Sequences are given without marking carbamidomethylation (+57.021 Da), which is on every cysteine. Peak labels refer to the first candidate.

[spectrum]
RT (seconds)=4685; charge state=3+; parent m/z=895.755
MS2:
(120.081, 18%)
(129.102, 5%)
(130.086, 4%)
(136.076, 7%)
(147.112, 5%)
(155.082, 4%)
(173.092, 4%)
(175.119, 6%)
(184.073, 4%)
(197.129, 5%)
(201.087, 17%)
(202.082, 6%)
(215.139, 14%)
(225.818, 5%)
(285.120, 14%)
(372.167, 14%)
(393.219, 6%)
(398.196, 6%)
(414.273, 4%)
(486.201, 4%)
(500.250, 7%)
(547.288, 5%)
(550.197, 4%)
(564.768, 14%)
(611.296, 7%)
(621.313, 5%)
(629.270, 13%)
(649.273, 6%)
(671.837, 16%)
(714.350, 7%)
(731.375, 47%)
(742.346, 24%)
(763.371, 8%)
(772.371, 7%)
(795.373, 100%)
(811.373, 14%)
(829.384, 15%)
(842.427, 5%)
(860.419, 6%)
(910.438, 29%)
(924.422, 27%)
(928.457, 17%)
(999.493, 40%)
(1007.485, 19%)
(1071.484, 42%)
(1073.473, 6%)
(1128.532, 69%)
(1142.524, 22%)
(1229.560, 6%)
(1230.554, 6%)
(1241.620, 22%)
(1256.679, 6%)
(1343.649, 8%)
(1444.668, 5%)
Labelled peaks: 147.112 = y1 +K, 393.219 = y3 +M[Oxidation]V, 611.296 = y5 +SM, 795.373 = y7 +PS, 398.196 = y7^2, 924.422 = y8 +E, 1071.484 = y9 +F, 1142.524 = y10 +A, 1229.560 = y11 +S, 1444.668 = y13 +TN, 372.167 = b3 +AYH, 629.270 = b5 +EQ, 742.346 = b6 +L, 829.384 = b7 +S, 928.457 = b8 +V, 999.493 = b9 +A, 500.250 = b9^2, 1128.532 = b10 +E, 564.768 = b10^2, 1241.620 = b11 +I, 621.313 = b11^2, 671.837 = b12^2 +T, 772.371 = b14^2 +NS, 129.102 = y1-18, 130.086 = y1-17, 731.375 = y7-64, 860.419 = y8-64, 1007.485 = y9-64, 811.373 = b7-18, 910.438 = b8-18, 763.371 = b14-18^2, 173.092 = int. AE-28, 184.073 = int. NS-18, 197.129 = int. IT-18, 201.087 = int. AE, 202.082 = int. NS, 215.139 = int. IT, 649.273 = int. PSSMM[Oxidation]V, 120.081 = imm F, 136.076 = imm Y, 1230.554 = y11 13C
Peptide call: AYHEQLSVAEITNSAFEPSSMM[Oxidation]VK (moderate); else AYHEQLSVAEITNSAFEPSSM[Oxidation]MVK (very weak)
Observed mass: 2684.243 Da

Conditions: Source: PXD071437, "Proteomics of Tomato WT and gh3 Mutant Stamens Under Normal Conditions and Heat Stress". Sample origin: Solanum lycopersicum. Proteomes of tomato Micro-Tom wild type and gh3 mutant stamens are compared. Stamens from 10 mm buds were sampled under normal conditions and after 5 days of heat stress. The design tests genotype and heat effects. The sample: strain: Micro-Tom; material: stamens from 10 mm floral buds. Proteolysis: trypsin. MS/MS acquired on Q Exactive.